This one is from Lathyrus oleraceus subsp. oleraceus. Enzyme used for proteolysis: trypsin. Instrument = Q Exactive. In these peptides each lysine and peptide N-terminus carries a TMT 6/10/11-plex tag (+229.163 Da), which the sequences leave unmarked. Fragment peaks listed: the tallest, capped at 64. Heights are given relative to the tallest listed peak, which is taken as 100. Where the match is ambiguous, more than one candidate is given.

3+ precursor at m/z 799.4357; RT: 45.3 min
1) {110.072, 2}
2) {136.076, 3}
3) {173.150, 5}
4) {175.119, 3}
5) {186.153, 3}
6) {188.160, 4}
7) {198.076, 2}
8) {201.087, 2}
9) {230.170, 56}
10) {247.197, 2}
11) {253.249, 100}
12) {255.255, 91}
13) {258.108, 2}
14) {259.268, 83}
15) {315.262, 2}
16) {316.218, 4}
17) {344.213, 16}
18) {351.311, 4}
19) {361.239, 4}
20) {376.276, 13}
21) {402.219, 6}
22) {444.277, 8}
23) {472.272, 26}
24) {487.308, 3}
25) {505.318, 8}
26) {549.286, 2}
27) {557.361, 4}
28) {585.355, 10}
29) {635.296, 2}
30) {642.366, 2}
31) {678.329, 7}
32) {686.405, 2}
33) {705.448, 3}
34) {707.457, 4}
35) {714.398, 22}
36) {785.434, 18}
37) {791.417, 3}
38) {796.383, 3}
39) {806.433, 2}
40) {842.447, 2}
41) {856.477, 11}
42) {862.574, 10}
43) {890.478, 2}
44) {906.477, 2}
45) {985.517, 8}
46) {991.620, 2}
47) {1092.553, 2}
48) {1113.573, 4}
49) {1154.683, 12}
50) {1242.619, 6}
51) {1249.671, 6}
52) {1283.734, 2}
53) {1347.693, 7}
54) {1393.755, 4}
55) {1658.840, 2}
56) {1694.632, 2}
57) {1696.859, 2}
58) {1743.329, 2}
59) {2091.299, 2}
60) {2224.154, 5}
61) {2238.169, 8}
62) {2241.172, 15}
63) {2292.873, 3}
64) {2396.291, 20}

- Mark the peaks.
  y1 (376.276); y2 (505.318); y3 (862.574); y4 (991.620); y5 (1154.683); y6 (1283.734); y6²⁺ (642.366); y9²⁺ (806.433); y11²⁺ (906.477); b1 (344.213); b2 (472.272); b3 (585.355); b4 (714.398); b5 (785.434); b6 (856.477); b7 (985.517); b8 (1113.573); b9 (1242.619); y2-H2O (487.308); a1 (316.218); a2 (444.277); a3 (557.361); a4 (686.405); precursor (2396.291); immonium Y (136.076); intact tag (230.170)

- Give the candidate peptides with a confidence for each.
  - NQIEAAEQEYEKEK [99%]

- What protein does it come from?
  RuBisCO large subunit-binding protein subunit beta, chloroplastic (P08927, Pisum sativum), residues 399 to 412.

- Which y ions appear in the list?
  y1, y2, y3, y4, y5, y6, y9 and y11.

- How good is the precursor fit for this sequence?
  Theoretical m/z 799.4353; mass error +0.5 ppm.